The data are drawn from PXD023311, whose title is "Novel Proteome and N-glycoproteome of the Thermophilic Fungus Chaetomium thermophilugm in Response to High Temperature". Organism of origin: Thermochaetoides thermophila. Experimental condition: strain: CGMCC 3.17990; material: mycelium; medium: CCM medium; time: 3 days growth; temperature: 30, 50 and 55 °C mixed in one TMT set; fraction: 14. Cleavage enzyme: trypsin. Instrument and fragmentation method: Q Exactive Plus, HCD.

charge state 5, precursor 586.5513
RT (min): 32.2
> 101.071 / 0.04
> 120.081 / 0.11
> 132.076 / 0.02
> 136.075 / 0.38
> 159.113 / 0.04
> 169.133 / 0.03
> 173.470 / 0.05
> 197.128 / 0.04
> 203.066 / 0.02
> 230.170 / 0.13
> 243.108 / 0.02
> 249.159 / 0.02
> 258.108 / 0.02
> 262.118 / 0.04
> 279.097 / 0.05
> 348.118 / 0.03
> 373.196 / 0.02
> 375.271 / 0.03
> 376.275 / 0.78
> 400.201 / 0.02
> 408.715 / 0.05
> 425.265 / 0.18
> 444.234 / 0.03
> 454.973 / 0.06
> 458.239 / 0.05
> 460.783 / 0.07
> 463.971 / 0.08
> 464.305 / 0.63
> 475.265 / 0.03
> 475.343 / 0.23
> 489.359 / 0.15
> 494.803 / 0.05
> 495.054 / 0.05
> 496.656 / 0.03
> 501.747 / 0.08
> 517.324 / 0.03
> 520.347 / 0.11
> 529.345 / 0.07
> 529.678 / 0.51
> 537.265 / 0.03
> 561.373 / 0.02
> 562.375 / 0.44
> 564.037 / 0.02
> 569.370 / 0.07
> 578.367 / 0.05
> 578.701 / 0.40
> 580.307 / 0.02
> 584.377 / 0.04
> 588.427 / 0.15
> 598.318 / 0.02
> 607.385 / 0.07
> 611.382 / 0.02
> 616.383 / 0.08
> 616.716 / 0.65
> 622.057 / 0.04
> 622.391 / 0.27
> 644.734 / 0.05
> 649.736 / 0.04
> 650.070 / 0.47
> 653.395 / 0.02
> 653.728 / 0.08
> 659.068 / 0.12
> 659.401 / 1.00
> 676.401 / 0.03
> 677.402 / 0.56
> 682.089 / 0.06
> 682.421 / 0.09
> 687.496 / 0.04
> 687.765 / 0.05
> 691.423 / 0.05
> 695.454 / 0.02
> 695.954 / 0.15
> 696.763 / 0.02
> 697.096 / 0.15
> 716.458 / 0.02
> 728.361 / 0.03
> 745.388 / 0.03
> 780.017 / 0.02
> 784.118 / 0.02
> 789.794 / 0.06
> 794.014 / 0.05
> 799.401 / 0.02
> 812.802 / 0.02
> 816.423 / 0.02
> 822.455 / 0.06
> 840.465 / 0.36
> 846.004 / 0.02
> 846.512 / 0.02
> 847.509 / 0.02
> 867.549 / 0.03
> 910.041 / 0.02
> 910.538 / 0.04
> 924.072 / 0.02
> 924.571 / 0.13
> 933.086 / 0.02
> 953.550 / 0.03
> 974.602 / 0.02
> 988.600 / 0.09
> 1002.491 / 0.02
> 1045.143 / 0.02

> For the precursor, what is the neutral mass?
Take the m/z, subtract 1.00728, multiply what remains by 5, and you get 2927.720 Da.

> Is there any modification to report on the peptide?
Yes; a TMT 6/10/11-plex tag on the N-terminus, a TMT 6/10/11-plex tag on K2, a TMT 6/10/11-plex tag on K6 and a TMT 6/10/11-plex tag on K17.

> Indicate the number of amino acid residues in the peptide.
It has 17 residues.

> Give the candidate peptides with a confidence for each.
{"(tmt)-FK(tmt)DALK(tmt)PVFNQLYDSVK(tmt)": "99%"}

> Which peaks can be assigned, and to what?
659.401 b11(3+), 376.275 y1, 616.716 b10(3+), 464.305 b6(3+), 677.402 y4, 529.678 b8(3+), 562.375 y3, 578.701 b9(3+), 136.075 Imm-Y, 840.465 y5, 475.343 y2, 425.265 b3(2+), 697.096 b12(3+), 695.954 b6(2+), 924.571 b10(2+), 230.170 intact tag, 120.081 Imm-F, 988.600 b11(2+), 460.783 b4(2+), 822.455 y5-18, 789.794 b14(3+), 279.097 int YD, 458.239 int PVFN, 794.014 b8(2+), 262.118 int FN, 101.071 Imm-Q, 197.128 int PV, 169.133 int PV-28, 517.324 b5(2+), 867.549 b9(2+), 496.656 b7(3+), 953.550 y6, 243.108 int NQ, 203.066 int DS, 1045.143 b12(2+)

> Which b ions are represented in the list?
b3, b4, b5, b6, b7, b8, b9, b10, b11, b12 and b14.

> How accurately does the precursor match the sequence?
Taking 586.5532 as the calculated m/z, the error equals -3.2 ppm.